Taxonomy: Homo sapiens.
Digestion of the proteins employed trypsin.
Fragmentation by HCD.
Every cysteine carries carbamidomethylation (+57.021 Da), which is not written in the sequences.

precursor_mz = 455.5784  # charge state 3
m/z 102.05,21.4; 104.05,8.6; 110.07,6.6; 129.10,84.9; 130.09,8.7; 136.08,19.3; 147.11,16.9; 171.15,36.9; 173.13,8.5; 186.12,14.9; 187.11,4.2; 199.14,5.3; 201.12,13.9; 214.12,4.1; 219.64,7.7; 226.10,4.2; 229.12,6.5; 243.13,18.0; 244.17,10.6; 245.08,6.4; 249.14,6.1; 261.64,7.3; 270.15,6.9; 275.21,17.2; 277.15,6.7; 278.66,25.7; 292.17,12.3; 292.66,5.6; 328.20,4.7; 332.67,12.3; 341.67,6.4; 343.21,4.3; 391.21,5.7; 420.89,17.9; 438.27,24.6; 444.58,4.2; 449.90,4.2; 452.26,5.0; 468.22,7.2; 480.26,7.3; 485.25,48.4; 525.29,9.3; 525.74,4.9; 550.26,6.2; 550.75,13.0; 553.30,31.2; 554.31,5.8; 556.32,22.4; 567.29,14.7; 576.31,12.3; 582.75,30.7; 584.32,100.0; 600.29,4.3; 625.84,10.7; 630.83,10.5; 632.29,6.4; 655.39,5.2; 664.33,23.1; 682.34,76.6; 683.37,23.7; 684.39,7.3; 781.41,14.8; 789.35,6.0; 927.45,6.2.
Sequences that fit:
  NVRDVVEDYKK - confident
Formula: C59H97N17O20; Error: +2.8 ppm; Intensity explained: 73%; Bond coverage: 9 of 10; From protein: Keratin, type II cytoskeletal 71 (KRT71, Q3SY84); Protein's organism: Homo sapiens
Explained peaks:
mz,ion
584.32,b5
129.10,y1-H2O
682.34,y5
485.25,b4
171.15,int(VV-CO)
553.30,y4
438.27,y3
664.33,y5-H2O
556.32,a5
102.05,immonium E
136.08,immonium Y
243.13,b4(2+)
275.21,y2
147.11,y1
186.12,a2
781.41,y6
567.29,b5-NH3
201.12,int(VE-CO)
332.67,y5-H2O(2+)
576.31,y9(2+)
292.17,int(YK)
625.84,y10(2+)
130.09,y1-NH3
219.64,y3(2+)
468.22,b4-NH3
277.15,y4(2+)
229.12,int(VE)
245.08,int(ED)
341.67,y5(2+)
927.45,b8
391.21,y6(2+)
292.66,b5(2+)
199.14,int(VV)
449.90,parent-NH3(3+)
214.12,b2